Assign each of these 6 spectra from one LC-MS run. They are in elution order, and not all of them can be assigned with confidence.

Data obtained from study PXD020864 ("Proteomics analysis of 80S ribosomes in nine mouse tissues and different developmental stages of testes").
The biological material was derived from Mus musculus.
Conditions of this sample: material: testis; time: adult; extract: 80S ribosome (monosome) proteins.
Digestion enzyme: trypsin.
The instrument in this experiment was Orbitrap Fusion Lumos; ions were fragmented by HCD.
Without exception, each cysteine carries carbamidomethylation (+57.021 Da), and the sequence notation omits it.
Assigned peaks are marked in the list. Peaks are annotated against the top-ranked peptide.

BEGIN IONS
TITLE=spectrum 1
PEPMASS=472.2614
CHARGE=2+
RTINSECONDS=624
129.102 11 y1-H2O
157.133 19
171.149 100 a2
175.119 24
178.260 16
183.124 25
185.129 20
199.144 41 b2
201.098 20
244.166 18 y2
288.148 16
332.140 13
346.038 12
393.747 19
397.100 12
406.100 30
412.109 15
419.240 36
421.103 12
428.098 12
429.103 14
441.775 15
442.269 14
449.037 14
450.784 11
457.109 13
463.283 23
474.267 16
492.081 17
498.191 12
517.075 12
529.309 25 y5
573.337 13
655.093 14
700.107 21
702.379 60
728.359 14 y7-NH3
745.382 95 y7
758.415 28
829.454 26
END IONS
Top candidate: VVSEGGK[Carbamyl]PK (confidence 35%)
Neutral mass: 942.508 Da

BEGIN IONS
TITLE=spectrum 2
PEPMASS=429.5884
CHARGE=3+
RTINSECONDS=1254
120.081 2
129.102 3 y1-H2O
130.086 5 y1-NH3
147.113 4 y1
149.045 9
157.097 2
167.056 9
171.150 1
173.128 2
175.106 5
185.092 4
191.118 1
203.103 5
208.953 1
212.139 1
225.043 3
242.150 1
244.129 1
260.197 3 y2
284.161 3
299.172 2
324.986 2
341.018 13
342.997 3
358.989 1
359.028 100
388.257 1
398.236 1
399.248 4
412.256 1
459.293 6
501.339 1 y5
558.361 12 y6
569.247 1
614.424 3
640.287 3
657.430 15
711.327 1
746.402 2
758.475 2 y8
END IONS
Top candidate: AVGTQALSGAGLLK as its M+1 isotope (confidence 80%)
Neutral mass: 1285.743 Da (M+1 peak)

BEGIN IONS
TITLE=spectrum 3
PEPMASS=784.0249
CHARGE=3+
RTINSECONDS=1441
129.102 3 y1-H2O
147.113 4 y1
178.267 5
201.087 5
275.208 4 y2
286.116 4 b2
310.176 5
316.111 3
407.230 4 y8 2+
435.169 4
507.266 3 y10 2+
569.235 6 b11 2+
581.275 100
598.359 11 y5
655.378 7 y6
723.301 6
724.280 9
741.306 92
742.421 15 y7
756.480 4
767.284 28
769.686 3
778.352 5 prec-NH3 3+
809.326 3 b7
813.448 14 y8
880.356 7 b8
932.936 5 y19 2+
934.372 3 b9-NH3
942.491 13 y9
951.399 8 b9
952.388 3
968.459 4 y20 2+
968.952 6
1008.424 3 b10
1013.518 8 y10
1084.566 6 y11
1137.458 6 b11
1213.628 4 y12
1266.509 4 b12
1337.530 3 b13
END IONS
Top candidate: [Carbamyl]-NQEAGHEAAGEEAAEASGPPEKK (confidence 85%)
PTMs: carbamylation on the N-terminus
Chemical formula: C95H148N30O40
Matched intensity: 37%
Protein: Cell growth-regulating nucleolar protein (Lyar, Q08288)
Neutral mass: 2349.053 Da

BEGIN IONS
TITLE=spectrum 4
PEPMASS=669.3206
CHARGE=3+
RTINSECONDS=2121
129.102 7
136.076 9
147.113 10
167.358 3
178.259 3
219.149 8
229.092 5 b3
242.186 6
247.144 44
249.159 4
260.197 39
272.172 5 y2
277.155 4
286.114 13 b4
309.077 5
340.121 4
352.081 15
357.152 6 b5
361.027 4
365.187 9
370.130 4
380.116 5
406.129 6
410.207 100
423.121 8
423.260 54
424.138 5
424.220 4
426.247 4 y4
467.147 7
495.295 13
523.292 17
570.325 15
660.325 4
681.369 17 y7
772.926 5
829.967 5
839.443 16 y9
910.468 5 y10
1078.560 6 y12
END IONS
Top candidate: [Carbamyl]-AGGGAGGGGGAASGPAAGTPSAPGPR (confidence 40%)
Neutral mass: 2004.940 Da

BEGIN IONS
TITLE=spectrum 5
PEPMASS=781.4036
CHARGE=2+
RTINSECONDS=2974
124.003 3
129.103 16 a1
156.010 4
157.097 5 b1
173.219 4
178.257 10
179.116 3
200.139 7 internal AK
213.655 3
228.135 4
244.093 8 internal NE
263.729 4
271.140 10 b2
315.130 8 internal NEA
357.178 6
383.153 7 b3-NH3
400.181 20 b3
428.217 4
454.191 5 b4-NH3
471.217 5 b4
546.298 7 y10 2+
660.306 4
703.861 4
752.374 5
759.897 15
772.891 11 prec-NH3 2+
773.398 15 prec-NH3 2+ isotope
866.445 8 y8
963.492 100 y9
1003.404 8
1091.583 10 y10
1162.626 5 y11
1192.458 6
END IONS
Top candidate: [Carbamyl]-LNEAKPSTIATSMR (confidence 35%)
Neutral mass: 1560.793 Da

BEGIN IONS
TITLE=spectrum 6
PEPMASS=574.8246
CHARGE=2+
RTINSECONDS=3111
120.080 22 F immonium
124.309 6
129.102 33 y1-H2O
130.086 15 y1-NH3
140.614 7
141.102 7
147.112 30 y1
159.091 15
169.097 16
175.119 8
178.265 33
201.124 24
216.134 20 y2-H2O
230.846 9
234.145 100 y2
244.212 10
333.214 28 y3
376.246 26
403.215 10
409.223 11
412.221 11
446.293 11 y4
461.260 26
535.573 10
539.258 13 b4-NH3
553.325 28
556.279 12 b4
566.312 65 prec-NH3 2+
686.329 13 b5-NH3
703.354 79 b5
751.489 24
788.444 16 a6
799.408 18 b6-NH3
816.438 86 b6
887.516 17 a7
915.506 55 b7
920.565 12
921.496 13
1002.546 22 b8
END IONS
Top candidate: [Carbamyl]-RQDLFIVSK (confidence 80%)
Neutral mass: 1147.635 Da